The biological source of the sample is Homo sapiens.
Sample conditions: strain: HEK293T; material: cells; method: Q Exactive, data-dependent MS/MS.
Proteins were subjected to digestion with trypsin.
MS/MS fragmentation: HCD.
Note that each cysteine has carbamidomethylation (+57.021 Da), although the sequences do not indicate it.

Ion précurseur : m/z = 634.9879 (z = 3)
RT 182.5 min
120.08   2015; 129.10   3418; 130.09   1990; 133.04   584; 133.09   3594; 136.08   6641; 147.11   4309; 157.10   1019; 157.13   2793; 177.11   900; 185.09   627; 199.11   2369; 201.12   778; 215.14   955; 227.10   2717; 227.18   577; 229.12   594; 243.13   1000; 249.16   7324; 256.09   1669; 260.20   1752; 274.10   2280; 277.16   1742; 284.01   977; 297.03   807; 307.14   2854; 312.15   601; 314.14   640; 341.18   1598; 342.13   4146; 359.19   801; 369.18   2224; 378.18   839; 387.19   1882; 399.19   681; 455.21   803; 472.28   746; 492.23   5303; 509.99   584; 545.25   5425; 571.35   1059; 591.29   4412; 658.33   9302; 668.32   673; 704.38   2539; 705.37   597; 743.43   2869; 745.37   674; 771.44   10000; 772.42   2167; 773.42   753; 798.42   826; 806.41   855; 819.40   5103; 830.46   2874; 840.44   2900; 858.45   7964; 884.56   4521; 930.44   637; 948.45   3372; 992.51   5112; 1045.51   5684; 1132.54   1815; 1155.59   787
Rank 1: ARGMELLSPEDLVNACK
Estimated confidence: 0.99
Other contenders: none found
Molecular formula: C79H135N23O27S2
Theoretical neutral mass: 1901.9339 Da
Error: +4.2 ppm
Species: Homo sapiens
Precursor neutral mass: 1901.942 Da
Fragment assignments: y1 = 147.11 | y2 = 307.14 | y3 = 378.18 | y4 = 492.23 | y5 = 591.29 | y6 = 704.38 | y7 = 819.40 | y8 = 948.45 | y9 = 1045.51 | y10 = 1132.54 | b5 = 545.25 | b6 = 658.33 | b8 = 858.45 | y1-H2O = 129.10 | y1-NH3 = 130.09 | y8-H2O = 930.44 | b8-H2O = 840.44 | a8 = 830.46 | int(SP-CO) = 157.10 | int(SP) = 185.09 | int(PE-CO) = 199.11 | int(LS) = 201.12 | int(EL-CO) = 215.14 | int(PE) = 227.10 | int(LL) = 227.18 | int(DL) = 229.12 | int(EL) = 243.13 | int(SPE) = 314.14 | int(PED) = 342.13 | int(PEDL) = 455.21 | imm C(cam) = 133.04